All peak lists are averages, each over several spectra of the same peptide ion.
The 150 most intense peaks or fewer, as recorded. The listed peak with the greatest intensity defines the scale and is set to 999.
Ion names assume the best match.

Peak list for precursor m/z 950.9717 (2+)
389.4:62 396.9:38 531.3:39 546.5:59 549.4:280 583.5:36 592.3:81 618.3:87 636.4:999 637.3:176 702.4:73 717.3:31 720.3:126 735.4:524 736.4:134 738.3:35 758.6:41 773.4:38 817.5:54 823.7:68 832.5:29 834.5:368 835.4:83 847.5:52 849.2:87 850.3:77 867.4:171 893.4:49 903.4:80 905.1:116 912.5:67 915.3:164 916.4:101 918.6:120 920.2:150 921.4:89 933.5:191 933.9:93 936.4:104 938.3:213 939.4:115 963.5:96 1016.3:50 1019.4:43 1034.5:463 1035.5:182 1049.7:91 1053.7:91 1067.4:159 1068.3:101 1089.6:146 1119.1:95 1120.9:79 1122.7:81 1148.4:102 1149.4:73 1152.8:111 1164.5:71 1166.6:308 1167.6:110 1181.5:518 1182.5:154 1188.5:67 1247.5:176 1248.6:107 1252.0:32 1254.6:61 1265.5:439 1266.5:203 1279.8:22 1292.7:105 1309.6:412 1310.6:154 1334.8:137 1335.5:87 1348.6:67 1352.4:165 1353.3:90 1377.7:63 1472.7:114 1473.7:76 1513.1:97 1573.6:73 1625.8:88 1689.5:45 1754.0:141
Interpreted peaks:
- y3+, 389.4
- y4-H2O+, 531.3
- y4+, 549.4
- b5+, 592.3
- y5-H2O+, 618.3
- y5+, 636.4
- y5+ iso1, 637.3
- b6-H2O+, 702.4
- y6-H2O+, 717.3
- b6+, 720.3
- y6+, 735.4
- y6+ iso1, 736.4
- y7-NH3+, 817.5
- y7+, 834.5
- y7+ iso1, 835.4
- b7-H2O+, 849.2
- b7+, 867.4
- b8+, 938.3
- b8+ iso1, 939.4
- y8+, 963.5
- y9+, 1034.5
- y9+ iso1, 1035.5
- b9+, 1067.4
- b9+ iso1, 1068.3
- b10-H2O+, 1148.4
- y10-NH3+, 1164.5
- b10+, 1166.6
- b10+ iso1, 1167.6
- y10+, 1181.5
- y10+ iso1, 1182.5
- b11-H2O+, 1247.5
- b11+, 1265.5
- b11+ iso1, 1266.5
- y11+, 1309.6
- y11+ iso1, 1310.6
- b12-NH3+, 1335.5
- y12+, 1472.7
- y12+ iso1, 1473.7
- y13+, 1573.6
- b14+, 1625.8
Ranking:
* VLDTYQFAEVVSC[Carbamidomethyl]LEK (very strong, 99%)
Molecular formula: C85H133N19O28S
Calculated mass: 1899.9288 Da
Cleavages seen: 12 of 15
Source protein: Uncharacterized oxidoreductase C3A11.11c (SPAC3A11.11c, O14125)
Location: 297-312
Residues the ladder does not order: V1-D3, E15-K16

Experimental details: Species sampled: Schizosaccharomyces pombe. Spectra were acquired by CID fragmentation. MS2 resolution: low (0.5 m/z tolerance).